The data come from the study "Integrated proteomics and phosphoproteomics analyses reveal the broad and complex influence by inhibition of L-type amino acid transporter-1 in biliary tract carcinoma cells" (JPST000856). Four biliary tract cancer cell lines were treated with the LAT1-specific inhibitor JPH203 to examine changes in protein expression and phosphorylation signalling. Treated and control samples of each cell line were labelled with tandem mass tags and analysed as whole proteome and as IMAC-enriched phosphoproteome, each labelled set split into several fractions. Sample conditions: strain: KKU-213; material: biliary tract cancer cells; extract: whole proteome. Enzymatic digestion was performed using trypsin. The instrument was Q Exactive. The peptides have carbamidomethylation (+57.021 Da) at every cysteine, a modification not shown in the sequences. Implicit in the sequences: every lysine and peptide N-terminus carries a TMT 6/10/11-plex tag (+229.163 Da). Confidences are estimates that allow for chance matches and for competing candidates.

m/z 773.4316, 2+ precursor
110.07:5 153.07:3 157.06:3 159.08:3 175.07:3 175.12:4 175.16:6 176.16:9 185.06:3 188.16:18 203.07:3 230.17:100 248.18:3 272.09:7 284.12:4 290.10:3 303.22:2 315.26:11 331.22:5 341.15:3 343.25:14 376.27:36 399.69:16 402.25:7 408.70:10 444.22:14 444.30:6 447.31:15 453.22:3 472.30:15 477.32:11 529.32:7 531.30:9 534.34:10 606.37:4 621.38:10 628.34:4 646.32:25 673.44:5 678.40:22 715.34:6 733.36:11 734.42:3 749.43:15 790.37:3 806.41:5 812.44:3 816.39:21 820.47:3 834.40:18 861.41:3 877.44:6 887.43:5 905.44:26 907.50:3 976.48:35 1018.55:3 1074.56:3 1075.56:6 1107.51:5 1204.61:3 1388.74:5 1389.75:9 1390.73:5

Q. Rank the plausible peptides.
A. LEGPGEQETK
Probability correct: 0.99
Alternatives: none found

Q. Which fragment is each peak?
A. 230.17 whole tag, 315.26 a1, 343.25 b1, 376.27 y1, 444.30 a2, 472.30 b2, 477.32 y2, 529.32 b3, 606.37 y3, 734.42 y4, 812.44 b6, 1074.56 y8

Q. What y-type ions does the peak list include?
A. y1, y2, y3, y4 and y8.